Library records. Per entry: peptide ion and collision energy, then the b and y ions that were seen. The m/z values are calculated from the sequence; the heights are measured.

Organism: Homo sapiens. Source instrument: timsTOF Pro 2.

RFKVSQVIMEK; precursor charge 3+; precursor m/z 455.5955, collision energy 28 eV
* 266.1737(8%) <b4++>
* 276.1554(15%) <y2>
* 304.1768(75%) <b2>
* 407.1959(100%) <y3>
* 417.7231(77%) <y7++>
* 423.2532(47%) <b7++>
* 432.2718(27%) <b3>
* 520.2800(36%) <y4>
* 531.3401(26%) <b4>
* 545.3155(32%) <b9++>
* 619.3484(8%) <y5>
* 746.4308(41%) <b6>
* 834.4390(8%) <y7>
* 845.4992(28%) <b7>
* 958.5833(18%) <b8>

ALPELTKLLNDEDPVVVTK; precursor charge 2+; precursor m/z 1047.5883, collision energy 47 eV
* 248.1605(100%) <y2>
* 347.2289(33%) <y3>
* 446.2973(90%) <y4>
* 524.3079(13%) <b5>
* 625.3555(11%) <b6>
* 642.4185(32%) <y6>
* 753.4505(25%) <b7>
* 866.5346(11%) <b8>
* 886.4880(52%) <y8>
* 979.6187(25%) <b9>
* 1001.5150(29%) <y9>
* 1115.5579(23%) <y10>
* 1341.7261(12%) <y12>
* 1452.7581(26%) <b13>
* 1469.8210(27%) <y13>

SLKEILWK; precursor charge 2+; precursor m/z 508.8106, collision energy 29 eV
* 333.1921(12%) <y2>
* 446.2762(29%) <y3>
* 458.2609(35%) <b4>
* 559.3602(59%) <y4>
* 571.3450(48%) <b5>
* 688.4028(100%) <y5>
* 816.4978(39%) <y6>

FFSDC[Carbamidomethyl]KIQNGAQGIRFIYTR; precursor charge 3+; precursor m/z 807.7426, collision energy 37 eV
* 497.2031(17%) <b4>
* 612.8460(41%) <y10++>
* 641.3568(62%) <y11++>
* 698.3782(37%) <y12++>
* 699.3824(34%) <y5>
* 762.4075(100%) <y13++>
* 818.9495(55%) <y14++>
* 882.9970(37%) <y15++>
* 898.4128(45%) <b7>
* 1020.5258(13%) <y17++>
* 1064.0419(30%) <y18++>
* 1395.7491(13%) <y12>

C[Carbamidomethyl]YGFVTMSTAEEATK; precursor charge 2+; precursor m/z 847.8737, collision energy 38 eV
* 248.1605(31%) <y2>
* 319.1976(39%) <y3>
* 324.1013(46%) <b2>
* 381.1227(100%) <b3>
* 448.2402(21%) <y4>
* 528.1912(61%) <b4>
* 577.2828(19%) <y5>
* 627.2595(13%) <b5>
* 648.3199(15%) <y6>
* 728.3073(32%) <b6>
* 749.3676(6%) <y7>
* 836.3996(5%) <y8>
* 859.3477(19%) <b7>
* 946.3798(13%) <b8>
* 967.4401(86%) <y9>
* 1068.4878(61%) <y10>
* 1167.5562(15%) <y11>
* 1247.5071(24%) <b11>
* 1314.6246(11%) <y12>
* 1371.6461(23%) <y13>
* 1548.6345(22%) <b14>